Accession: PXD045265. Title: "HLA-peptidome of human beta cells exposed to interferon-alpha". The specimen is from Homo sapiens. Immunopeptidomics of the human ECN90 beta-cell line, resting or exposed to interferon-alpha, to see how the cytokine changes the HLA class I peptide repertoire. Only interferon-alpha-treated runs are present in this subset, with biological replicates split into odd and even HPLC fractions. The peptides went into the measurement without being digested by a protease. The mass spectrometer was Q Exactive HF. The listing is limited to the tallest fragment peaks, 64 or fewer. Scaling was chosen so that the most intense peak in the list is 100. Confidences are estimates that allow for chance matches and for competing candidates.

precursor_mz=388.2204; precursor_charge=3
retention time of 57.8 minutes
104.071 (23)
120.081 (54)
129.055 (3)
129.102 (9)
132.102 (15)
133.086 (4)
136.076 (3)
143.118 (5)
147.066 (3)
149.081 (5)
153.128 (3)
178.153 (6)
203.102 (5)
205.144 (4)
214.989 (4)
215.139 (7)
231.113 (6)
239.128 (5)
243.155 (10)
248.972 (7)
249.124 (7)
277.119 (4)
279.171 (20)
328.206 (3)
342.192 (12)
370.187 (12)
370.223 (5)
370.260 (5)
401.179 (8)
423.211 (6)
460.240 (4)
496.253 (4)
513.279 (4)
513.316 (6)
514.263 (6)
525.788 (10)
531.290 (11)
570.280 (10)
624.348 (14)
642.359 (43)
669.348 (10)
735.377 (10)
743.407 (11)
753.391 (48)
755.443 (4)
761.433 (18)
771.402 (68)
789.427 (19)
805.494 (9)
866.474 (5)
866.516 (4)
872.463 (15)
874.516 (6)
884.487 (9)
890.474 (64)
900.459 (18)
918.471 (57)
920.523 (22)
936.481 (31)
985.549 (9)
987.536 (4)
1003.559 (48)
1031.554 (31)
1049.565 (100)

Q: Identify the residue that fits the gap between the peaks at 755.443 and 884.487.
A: That is a gap of 129.044, so it matches glutamate (E) (residue mass 129.043).

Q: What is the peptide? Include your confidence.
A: {"IEDRLKEFL": "99%"}

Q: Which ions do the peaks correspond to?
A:
1049.565	y8
120.081	imm. F
1003.559	a8
1031.554	b8
920.523	y7
279.171	y2
132.102	y1
805.494	y6
884.487	b7
401.179	int. EDR
215.139	a2
249.124	b4-NH3 2+
513.316	int. DRLK
514.263	b4
866.474	b7-H2O
755.443	b6
496.253	b4-H2O

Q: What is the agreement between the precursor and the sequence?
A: The error is 0.0 ppm, given a calculated m/z of 388.2204.

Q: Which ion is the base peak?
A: The ion at m/z 1049.565 is y8, corresponding to the last 8 residues (EDRLKEFL), charge 1+.

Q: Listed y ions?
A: y1, y2, y6, y7 and y8.